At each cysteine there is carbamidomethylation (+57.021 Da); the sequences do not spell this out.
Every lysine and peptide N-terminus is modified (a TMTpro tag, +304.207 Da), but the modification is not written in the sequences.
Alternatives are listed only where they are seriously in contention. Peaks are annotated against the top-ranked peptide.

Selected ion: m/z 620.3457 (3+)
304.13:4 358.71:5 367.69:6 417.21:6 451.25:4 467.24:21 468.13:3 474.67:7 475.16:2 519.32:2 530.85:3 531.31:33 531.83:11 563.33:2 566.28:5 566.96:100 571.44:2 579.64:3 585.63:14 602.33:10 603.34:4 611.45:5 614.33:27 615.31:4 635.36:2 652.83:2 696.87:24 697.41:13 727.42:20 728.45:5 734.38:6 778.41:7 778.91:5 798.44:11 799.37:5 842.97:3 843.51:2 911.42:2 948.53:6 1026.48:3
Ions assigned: 304.13: y2 +ER; 467.24: y3 +Y; 614.33: y4 +F; 727.42: y5 +L; 798.44: y6 +A; 911.42: y7 +L; 1026.48: y8 +D; 635.36: b4; 734.38: b5 +V; 948.53: b7 +VD; 531.31: b8++ +L; 566.96: b9++ +A; 696.87: b11++ +LF; 778.41: b12++ +Y; 842.97: b13++ +E; 468.13: y3 isotope; 615.31: y4 isotope; 728.45: y5 isotope; 799.37: y6 isotope
Leading candidate: AGTTVVDLALFYER (99%)
Monoisotopic mass: 1858.0161 Da
Precursor error: -0.4 ppm
Intensity explained: 72%
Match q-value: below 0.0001
Protein's organism: Streptomyces formicae
Observed mass: 1858.015 Da
Order not fixed by the main ion series: A1-T4

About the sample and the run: Organism of origin: Streptomyces formicae. Protease used: trypsin. Precursors were fragmented using CID; instrument: Orbitrap Eclipse. Fragment masses are of low resolution, good to about 0.5 m/z.